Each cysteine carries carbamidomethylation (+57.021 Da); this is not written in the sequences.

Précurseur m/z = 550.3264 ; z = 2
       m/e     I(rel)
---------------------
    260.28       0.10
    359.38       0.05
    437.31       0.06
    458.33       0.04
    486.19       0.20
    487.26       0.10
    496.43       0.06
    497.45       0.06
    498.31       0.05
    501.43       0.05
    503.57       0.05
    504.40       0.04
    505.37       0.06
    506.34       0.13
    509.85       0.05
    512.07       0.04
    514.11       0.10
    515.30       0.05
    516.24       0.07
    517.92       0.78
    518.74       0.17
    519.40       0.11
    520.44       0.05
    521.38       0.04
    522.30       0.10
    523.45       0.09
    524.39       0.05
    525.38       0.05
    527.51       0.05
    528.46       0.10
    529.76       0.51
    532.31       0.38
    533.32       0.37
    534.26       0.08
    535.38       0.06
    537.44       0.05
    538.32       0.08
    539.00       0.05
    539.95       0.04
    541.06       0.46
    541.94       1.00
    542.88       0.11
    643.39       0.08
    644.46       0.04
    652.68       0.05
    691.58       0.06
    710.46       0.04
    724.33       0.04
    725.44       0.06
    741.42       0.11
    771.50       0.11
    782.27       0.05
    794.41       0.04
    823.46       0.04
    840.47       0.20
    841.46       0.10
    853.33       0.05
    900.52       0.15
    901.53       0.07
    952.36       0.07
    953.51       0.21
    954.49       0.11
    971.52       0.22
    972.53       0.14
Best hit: KAEQANVVIK
Reliability: 0.99
Mods: none
Formula: C48H86N14O15
Monoisotopic mass: 1098.6397 Da
Precursor error: -1.3 ppm
Explained intensity: 28%
Bond coverage: 8 of 9
Peaks accounted for:
- 260.28: y2
- 359.38: y3
- 458.33: y4
- 643.39: y6
- 771.50: y7
- 900.52: y8
- 971.52: y9
- 741.42: b7
- 840.47: b8
- 953.51: b9
- 724.33: b7-NH3
- 823.46: b8-NH3
- 541.06: prec-H2O 2+
- 644.46: y6 M+1
- 841.46: b8 M+1
- 901.53: y8 M+1
- 954.49: b9 M+1
- 972.53: y9 M+1

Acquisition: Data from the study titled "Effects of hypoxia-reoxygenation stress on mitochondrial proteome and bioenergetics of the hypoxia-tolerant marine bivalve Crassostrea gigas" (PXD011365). The specimen is from Magallana gigas. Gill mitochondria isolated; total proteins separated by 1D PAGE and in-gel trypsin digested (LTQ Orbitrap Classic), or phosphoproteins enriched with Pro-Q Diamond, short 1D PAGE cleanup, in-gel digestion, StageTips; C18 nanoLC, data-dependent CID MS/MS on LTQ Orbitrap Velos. Recorded for this sample: material: gill mitochondria; extract: phosphoprotein-enriched mitochondrial proteins. Digest: trypsin. Fragment tolerance: 0.5 m/z.